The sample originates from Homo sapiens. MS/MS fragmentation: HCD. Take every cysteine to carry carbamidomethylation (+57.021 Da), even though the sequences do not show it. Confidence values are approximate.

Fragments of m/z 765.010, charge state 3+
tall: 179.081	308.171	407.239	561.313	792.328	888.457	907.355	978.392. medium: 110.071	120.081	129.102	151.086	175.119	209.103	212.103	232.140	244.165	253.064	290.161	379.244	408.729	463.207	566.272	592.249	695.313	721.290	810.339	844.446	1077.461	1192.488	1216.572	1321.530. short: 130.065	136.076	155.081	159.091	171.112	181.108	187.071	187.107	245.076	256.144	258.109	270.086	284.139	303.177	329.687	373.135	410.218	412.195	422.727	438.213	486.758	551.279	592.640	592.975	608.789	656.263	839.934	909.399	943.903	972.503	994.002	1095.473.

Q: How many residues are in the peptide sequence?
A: 21 residues.

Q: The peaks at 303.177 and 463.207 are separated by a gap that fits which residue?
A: With a residue mass of 160.031, cysteine (C) with carbamidomethylation matches the gap of 160.030.

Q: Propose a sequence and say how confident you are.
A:
  HAVVPGPWQEDVADAEECAGR	probable

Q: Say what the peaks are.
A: 407.239 is b4 | 978.392 is y9 | 907.355 is y8 | 561.313 is b6 | 792.328 is y7 | 308.171 is b3 | 209.103 is b2 | 721.290 is y6 | 592.249 is y5 | 110.071 is H immonium | 844.446 is b8 | 1216.572 is b11 | 1192.488 is y11 | 463.207 is y4 | 1077.461 is y10 | 232.140 is y2 | 290.161 is b3-18 | 175.119 is y1 | 1321.530 is y12 | 379.244 is a4 | 566.272 is internal PGPWQ | 695.313 is internal PGPWQE | 438.213 is internal PGPW | 329.687 is b7(2+) | 422.727 is b8(2+) | 373.135 is internal QED | 303.177 is y3 | 284.139 is internal PW | 258.109 is internal QE | 972.503 is b9 | 551.279 is b10(2+) | 155.081 is internal PG | 608.789 is b11(2+) | 412.195 is internal PWQ | 181.108 is a2 | 256.144 is internal PW-28 | 656.263 is internal PWQED | 486.758 is b9(2+) | 943.903 is y17(2+) | 159.091 is W immonium | 187.071 is internal AD | 171.112 is internal AV | 245.076 is internal ED

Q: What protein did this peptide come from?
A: Putative macrophage stimulating 1-like protein (MST1L, Q2TV78), residues 44 to 64 (shared; other genes: 1).

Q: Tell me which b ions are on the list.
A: b2, b3, b4, b6, b7, b8, b9, b10 and b11.